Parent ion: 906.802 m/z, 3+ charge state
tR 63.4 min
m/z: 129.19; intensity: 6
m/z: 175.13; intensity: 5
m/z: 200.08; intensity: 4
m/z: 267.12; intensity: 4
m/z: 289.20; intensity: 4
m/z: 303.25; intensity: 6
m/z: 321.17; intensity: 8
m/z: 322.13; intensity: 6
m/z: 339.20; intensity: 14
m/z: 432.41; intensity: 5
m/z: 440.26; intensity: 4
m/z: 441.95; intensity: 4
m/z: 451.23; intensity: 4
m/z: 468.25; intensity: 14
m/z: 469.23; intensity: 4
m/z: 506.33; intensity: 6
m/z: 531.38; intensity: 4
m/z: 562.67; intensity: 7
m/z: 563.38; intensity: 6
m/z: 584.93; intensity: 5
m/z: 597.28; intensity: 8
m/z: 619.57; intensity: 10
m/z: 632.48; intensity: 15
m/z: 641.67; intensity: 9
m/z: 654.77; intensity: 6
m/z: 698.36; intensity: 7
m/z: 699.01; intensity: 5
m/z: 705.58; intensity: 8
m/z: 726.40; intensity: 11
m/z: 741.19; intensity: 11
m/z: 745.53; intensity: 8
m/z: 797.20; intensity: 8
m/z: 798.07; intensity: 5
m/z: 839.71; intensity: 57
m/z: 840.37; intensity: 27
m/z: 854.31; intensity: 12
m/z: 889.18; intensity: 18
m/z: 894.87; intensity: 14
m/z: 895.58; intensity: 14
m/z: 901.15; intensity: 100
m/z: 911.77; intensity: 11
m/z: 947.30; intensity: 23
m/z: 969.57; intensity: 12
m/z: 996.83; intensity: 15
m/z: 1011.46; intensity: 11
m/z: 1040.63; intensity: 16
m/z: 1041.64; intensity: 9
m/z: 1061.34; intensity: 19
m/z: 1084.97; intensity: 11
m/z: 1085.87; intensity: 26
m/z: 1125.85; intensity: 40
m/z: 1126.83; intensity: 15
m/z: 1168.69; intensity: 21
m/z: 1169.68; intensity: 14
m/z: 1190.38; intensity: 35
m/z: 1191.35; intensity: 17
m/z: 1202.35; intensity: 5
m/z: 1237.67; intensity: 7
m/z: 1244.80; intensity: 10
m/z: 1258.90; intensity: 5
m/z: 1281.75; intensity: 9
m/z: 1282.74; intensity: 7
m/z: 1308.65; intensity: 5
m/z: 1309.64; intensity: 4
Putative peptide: SNHEEEVADLLAQIQASHITVERK isolated at M+1 - good
Matched intensity: 62%
Matched peaks:
y2 +RK: 303.25
y3 +E: 432.41
y4 +V: 531.38
y5 +T: 632.48
y6 +I: 745.53
y7++ +H: 441.95
y8 +S: 969.57
y9 +A: 1040.63
y10 +Q: 1168.69
y10++: 584.93
y11 +I: 1281.75
y11++: 641.67
y12++ +Q: 705.58
y13++ +A: 741.19
y15++ +LL: 854.31
y16++ +D: 911.77
y17++ +A: 947.30
y18++ +V: 996.83
y19++ +E: 1061.34
y20++ +E: 1125.85
y21++ +E: 1190.38
y22++ +H: 1258.90
b3 +SNH: 339.20
b4 +E: 468.25
b5 +E: 597.28
b6 +E: 726.40
b9 +VAD: 1011.46
b9++: 506.33
b11 +LL: 1237.67
b11++: 619.57
b12 +A: 1308.65
b12++: 654.77
y1-H2O: 129.19
b3-H2O: 321.17
b4-NH3: 451.23
a4: 440.26
a6: 698.36
b15++ or y22+++: 839.71
b4 13C: 469.23
y9 13C: 1041.64
y10 13C: 1169.68
y11 13C: 1282.74
b12 13C: 1309.64

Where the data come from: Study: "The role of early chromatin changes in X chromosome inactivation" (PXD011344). Material from Mus musculus was analysed. The sample: strain: TX1072 female embryonic stem cell line or derived clone; material: embryonic stem cell nuclear extract; extract: anti-FLAG immunoprecipitation, on-bead digest. Proteolytic enzyme: trypsin. For these measurements the instrument was Orbitrap Fusion and fragmentation was done by HCD. Expect fragment mass errors of up to 0.5 m/z.